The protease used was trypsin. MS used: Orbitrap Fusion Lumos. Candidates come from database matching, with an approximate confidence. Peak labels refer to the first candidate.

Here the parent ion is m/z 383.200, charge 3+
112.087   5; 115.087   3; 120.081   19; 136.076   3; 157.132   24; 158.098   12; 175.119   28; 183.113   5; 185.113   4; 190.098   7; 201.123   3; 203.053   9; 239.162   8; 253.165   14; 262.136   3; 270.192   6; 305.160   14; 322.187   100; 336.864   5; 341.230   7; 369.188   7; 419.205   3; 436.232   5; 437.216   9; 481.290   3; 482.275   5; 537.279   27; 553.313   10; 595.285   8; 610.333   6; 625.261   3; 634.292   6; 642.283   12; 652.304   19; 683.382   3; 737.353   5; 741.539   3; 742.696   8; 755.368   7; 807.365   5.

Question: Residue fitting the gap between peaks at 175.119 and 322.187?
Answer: The gap comes to 147.068. The residue that fits is phenylalanine (F), residue mass 147.068.

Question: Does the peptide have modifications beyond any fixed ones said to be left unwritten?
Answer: No modification to report.

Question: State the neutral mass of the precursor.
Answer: A neutral mass of 1146.578 Da follows from (m/z − 1.00728) × 3.

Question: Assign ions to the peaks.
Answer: 322.187 y2; 175.119 y1; 157.132 a2; 120.081 immonium F; 305.160 y2-NH3; 553.313 b5; 437.216 y3; 595.285 y5; 341.230 b3; 369.188 int(RPD); 610.333 b6; 270.192 int(IR); 807.365 y7; 112.087 immonium R-NH3; 482.275 int(IRPD); 419.205 y3-H2O

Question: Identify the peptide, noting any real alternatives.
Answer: AIRPDGTDFR
ID confidence: 0.99

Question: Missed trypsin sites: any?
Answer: Missed sites: 0.

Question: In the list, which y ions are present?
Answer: y1, y2, y3, y5 and y7.